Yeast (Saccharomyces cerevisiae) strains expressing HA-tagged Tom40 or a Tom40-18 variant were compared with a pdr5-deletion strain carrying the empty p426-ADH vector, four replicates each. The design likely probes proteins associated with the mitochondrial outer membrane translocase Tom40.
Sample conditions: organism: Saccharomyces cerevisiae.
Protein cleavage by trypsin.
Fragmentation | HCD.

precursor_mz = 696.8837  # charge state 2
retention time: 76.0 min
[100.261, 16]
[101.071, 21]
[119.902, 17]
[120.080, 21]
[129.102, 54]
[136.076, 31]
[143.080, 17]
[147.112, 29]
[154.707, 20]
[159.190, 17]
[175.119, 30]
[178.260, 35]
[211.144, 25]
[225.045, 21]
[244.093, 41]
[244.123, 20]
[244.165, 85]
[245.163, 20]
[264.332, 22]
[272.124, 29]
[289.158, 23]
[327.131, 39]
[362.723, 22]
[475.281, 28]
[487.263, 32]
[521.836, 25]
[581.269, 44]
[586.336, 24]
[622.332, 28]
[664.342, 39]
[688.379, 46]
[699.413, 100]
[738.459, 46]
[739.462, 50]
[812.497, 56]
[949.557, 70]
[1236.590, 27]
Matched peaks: y1 +R = 175.119 | y5 = 487.263 | y6 +V = 586.336 | y7 +L = 699.413 | y8 +I = 812.497 | y9 +H = 949.557 | y9++ = 475.281 | b2 +NE = 244.093 | b5 +TVH = 581.269 | b3-H2O = 327.131
Leading candidate: NETVHILVGTPGR
Confidence: very strong
PTMs: none; Molecular formula: C60H101N19O19; Calculated monoisotopic mass: 1391.7521 Da; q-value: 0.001; Order not fixed by the main ion series: N1-E2, T3-V4, G9-G12